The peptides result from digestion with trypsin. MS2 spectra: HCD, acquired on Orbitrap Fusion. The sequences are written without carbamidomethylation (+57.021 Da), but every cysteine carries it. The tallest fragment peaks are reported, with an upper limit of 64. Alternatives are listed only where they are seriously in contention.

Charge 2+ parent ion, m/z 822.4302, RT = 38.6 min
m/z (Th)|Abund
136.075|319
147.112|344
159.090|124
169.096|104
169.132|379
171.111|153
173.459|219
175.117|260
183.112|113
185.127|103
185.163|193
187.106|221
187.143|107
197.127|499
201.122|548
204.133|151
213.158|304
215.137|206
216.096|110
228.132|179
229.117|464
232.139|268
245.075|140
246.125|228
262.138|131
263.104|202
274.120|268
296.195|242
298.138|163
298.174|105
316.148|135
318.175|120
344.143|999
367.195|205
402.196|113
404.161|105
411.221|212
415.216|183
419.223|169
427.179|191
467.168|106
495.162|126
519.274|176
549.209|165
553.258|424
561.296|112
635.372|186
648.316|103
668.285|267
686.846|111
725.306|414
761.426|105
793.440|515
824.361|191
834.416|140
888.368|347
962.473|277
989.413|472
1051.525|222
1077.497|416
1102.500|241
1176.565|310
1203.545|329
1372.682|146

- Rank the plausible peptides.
  IGTPVVDGASVEGTVDK
Confidence: near certain
Runners-up: nothing close

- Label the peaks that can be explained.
  1077.497 y11, 147.112 y1, 1176.565 y12, 962.473 y10, 519.274 y5, 171.111 b2, 1372.682 y14, 834.416 y8, 262.138 y2, 686.846 y14 2+, 648.316 y6

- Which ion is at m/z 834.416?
  m/z 834.416 corresponds to y8, i.e. the last 8 residues (SVEGTVDK), charge 1+.

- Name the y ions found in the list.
  y1, y2, y5, y6, y8, y10, y11, y12 and y14.

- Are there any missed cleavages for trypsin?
  The peptide contains none.